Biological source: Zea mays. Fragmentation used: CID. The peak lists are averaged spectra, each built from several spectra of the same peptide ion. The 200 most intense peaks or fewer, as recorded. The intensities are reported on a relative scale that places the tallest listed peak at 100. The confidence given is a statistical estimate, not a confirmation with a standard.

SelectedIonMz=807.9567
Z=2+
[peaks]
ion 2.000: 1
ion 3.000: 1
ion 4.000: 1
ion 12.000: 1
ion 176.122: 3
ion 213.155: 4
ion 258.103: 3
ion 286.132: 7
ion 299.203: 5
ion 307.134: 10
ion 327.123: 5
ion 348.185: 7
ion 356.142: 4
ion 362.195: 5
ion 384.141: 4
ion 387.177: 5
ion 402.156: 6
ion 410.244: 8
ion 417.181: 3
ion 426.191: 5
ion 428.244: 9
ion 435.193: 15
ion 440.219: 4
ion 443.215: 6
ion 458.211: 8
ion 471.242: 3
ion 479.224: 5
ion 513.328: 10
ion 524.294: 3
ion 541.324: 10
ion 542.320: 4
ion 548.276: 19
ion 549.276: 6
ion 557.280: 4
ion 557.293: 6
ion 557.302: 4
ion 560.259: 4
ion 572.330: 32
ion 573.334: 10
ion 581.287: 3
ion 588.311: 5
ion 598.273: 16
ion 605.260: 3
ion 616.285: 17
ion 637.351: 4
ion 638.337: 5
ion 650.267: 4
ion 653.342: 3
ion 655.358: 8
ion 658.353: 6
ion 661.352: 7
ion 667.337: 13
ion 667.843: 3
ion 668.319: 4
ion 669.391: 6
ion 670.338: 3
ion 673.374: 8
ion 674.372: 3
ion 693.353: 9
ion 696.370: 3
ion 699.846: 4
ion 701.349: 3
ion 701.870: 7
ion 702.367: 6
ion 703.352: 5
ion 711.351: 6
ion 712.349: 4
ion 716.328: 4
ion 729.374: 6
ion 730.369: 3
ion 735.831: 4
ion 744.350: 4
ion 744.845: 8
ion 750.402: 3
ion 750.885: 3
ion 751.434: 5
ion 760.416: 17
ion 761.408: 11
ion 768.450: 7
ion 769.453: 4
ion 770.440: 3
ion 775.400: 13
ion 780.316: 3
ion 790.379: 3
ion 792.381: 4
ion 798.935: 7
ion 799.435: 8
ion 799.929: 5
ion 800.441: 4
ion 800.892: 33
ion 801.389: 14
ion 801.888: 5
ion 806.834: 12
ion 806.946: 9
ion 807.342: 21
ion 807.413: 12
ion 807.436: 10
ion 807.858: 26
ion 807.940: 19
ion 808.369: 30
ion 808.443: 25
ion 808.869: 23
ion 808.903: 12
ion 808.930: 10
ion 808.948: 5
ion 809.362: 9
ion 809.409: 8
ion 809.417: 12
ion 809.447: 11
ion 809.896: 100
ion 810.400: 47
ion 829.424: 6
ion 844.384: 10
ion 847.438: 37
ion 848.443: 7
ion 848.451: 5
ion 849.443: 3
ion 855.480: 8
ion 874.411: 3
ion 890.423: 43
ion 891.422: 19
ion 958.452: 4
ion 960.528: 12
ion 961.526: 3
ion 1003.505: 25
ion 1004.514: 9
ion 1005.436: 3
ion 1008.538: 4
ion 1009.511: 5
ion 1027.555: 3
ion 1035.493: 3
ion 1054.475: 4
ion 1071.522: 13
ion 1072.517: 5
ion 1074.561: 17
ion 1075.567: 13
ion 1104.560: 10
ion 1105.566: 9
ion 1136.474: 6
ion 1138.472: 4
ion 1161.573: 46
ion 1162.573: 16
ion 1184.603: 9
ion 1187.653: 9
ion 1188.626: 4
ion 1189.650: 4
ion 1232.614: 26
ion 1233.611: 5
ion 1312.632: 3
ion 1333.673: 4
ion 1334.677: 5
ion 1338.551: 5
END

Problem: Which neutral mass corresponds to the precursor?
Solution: Result 1613.899 Da; calc: (m/z − 1.00728) × 2.

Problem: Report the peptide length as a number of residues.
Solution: Residues: 15.

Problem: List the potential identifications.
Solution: {"VLSQLNLSSTPINTK": "99%"}

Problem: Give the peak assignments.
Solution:
y3	362.195
y5	572.330
y6	673.374
y7	760.416
y8	847.438
y9	960.528
y10	1074.561
y11	1187.653
y12++	658.353
y13++	701.870
b2	213.155
b4	428.244
b5	541.324
b6	655.358
b7	768.450
b8	855.480
y8-H2O	829.424
y13-NH3++	693.353
b5-NH3	524.294
b6-H2O	637.351
b6-NH3	638.337
b7-NH3	751.434
a5	513.328
parent-H2O++	798.935
parent++	807.940
int(STP)	286.132
int(SQLN)	443.215
b5 isotope	542.320
y5 isotope	573.334
y6 isotope	674.372
y13++ isotope	702.367
y7 isotope	761.408
b7 isotope	769.453
parent-H2O++ isotope	799.435
parent-H2O++ 2nd isotope	799.929
parent-H2O++ 3rd isotope	800.441
parent++ isotope	808.443
y8 isotope	848.443
y8 isotope	848.451
y8 2nd isotope	849.443
y9 isotope	961.526
y10 isotope	1075.567

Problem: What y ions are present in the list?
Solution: y3, y5, y6, y7, y8, y9, y10, y11, y12 and y13.

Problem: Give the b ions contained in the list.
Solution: b2, b4, b5, b6, b7 and b8.

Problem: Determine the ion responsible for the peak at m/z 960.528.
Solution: For m/z 960.528, the assignment is y9: the last 9 residues (LSSTPINTK), charge 1+.